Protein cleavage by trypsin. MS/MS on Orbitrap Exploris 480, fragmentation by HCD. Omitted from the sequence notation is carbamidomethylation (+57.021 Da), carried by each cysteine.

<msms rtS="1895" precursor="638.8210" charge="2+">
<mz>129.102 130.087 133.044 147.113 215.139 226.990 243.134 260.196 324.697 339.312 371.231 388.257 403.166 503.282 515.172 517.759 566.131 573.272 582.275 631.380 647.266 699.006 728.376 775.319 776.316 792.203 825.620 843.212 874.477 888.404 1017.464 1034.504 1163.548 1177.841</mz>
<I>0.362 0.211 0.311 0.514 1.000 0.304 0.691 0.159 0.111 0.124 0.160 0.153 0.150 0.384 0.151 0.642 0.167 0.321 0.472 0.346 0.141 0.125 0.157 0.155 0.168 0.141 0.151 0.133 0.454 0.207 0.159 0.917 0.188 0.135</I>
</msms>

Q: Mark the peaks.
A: 147.113 y1, 260.196 y2, 388.257 y3, 503.282 y4, 631.380 y5, 874.477 y7, 1034.504 y8, 517.759 y8 2+, 1163.548 y9, 582.275 y9 2+, 243.134 b2, 403.166 b3, 1017.464 b8, 129.102 y1-H2O, 130.087 y1-NH3, 371.231 y3-NH3, 573.272 y9-H2O 2+, 215.139 a2, 133.044 Imm-C(cam)

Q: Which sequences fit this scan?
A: {"IECGWKDQLK": "99%"}

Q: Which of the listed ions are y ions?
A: y1, y2, y3, y4, y5, y7, y8 and y9.

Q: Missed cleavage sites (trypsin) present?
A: Yes, 1: after K6.

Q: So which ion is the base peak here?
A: mz=215.139; ion=a2; description=the first 2 residues (IE), charge 1+, minus CO